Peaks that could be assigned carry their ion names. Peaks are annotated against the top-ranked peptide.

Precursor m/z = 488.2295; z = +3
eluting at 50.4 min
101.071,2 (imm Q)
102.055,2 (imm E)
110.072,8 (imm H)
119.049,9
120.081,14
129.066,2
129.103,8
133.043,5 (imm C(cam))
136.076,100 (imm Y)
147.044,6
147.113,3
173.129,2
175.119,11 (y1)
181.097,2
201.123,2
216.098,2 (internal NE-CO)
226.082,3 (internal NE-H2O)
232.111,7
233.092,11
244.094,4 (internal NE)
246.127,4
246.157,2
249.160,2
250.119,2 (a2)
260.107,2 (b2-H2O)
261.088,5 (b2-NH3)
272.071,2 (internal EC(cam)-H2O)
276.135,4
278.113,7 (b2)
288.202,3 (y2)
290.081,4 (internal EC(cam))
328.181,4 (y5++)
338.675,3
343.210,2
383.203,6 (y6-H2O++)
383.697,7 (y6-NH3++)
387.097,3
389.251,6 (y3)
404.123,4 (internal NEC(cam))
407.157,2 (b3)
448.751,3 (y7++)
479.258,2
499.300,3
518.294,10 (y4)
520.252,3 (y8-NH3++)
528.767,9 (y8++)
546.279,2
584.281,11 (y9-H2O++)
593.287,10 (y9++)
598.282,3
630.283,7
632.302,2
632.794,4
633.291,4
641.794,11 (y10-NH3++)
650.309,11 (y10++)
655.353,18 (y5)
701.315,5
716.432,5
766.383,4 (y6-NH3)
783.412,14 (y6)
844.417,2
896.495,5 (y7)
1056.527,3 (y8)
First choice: YNEC(cam)IQHETLR
Conf.: 99%
Modified residues: carbamidomethylation on C4
Chemical formula: C61H95N19O21S
Calculated monoisotopic mass: 1461.6671 Da
Mass error: -0.3 ppm
Matched intensity: 71%
Backbone bonds with an ion: 10 of 10
Observed mass: 1461.667 Da

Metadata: The analysed material came from Nematostella vectensis. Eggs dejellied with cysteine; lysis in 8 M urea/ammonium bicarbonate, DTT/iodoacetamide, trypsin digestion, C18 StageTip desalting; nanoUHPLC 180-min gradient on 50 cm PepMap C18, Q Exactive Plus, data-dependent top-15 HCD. Peptides were produced with trypsin as the protease. Fragmentation = HCD.